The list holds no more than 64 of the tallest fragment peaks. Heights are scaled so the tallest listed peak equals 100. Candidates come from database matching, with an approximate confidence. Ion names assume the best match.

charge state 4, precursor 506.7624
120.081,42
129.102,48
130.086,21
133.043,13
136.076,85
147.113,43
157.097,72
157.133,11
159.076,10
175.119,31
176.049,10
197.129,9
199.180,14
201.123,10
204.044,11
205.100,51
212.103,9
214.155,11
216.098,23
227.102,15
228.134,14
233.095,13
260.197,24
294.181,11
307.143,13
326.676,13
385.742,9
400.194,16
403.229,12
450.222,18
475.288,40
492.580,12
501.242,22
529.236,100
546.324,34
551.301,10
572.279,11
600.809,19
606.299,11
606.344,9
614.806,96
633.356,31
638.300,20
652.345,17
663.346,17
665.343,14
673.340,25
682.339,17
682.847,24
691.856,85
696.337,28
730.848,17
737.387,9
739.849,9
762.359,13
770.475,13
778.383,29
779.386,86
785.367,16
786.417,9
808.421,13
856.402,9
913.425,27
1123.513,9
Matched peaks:
* 120.08 = Imm-F
* 129.10 = y1-H2O
* 130.09 = y1-NH3
* 136.08 = Imm-Y
* 147.11 = y1
* 159.08 = internal SA
* 216.10 = internal SQ
* 227.10 = internal PE
* 260.20 = y2
* 400.19 = b3
* 475.29 = y4
* 501.24 = a4
* 529.24 = b4
* 546.32 = y5
* 606.30 = b10-NH3++
* 614.81 = b10++
* 633.36 = y6
* 663.35 = y11++
* 682.85 = y12-H2O++
* 691.86 = y12++
* 696.34 = b11++
* 730.85 = b12-H2O++
* 739.85 = b12++
* 779.39 = y7-NH3
Suggested sequence: NREELGFRPEYSASQLK
Match confidence: very high, 99%
Modified residues: none | Chemical formula: C88H138N26O29 | Calculated mass: 2023.0123 Da | Mass error: +4.0 ppm | Intensity explained: 59% | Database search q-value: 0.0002 | Source protein: Poly [ADP-ribose] polymerase 1 (PARP1, P09874) | Species: Homo sapiens | Observed mass: 2023.020 Da | Stretches of unproven order: N1-E3, F7-E10, S14-Q15

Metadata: Species of origin: Homo sapiens. The sample: strain: LX-2; material: hepatic stellate cell lysate (in vitro labeling); comparison: 10 µM DP-PT probe versus 10 µM DP-PT probe plus 50 µM DP. The digest was prepared with trypsin. Instrument: Q Exactive (fragmentation by HCD).